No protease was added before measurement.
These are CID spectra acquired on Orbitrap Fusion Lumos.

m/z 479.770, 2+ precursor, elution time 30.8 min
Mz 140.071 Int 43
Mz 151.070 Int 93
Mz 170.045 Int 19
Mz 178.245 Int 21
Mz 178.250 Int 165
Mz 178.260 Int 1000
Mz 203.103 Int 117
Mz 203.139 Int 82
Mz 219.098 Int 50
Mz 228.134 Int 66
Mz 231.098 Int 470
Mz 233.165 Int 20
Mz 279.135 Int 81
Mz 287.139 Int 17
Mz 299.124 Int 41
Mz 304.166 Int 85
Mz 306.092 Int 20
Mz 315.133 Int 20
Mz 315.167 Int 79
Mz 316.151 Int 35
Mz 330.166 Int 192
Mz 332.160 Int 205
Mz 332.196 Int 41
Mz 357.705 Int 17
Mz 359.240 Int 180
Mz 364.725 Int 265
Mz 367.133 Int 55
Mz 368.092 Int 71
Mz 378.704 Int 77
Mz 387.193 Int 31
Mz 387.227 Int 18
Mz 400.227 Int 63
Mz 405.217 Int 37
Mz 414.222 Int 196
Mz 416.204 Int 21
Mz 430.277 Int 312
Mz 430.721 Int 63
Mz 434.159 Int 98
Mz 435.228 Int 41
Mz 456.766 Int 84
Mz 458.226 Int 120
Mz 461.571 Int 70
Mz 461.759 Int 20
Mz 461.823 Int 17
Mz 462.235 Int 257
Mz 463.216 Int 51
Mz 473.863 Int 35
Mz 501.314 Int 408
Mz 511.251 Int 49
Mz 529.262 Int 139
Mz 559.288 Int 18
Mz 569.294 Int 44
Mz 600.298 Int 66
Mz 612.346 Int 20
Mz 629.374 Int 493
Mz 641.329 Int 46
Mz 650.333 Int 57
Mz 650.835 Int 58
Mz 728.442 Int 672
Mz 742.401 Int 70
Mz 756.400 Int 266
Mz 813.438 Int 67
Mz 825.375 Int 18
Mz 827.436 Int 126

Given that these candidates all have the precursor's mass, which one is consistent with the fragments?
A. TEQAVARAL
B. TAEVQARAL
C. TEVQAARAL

Choose C, TEVQAARAL. Totals of matched b and y ions: 12 for A, 9 for B and 16 for C.

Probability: 99%
Interpreted peaks:
- a2, 203.103
- y2, 203.139
- internal VQ, 228.134
- b2, 231.098
- b3, 330.166
- y3, 359.240
- y7 2+, 364.725
- b7 2+, 378.704
- b8-H2O 2+, 405.217
- b8 2+, 414.222
- y4, 430.277
- b4, 458.226
- y5, 501.314
- b5-H2O, 511.251
- b5, 529.262
- b6, 600.298
- y6-NH3, 612.346
- y6, 629.374
- y7, 728.442
- b7, 756.400
- b8, 827.436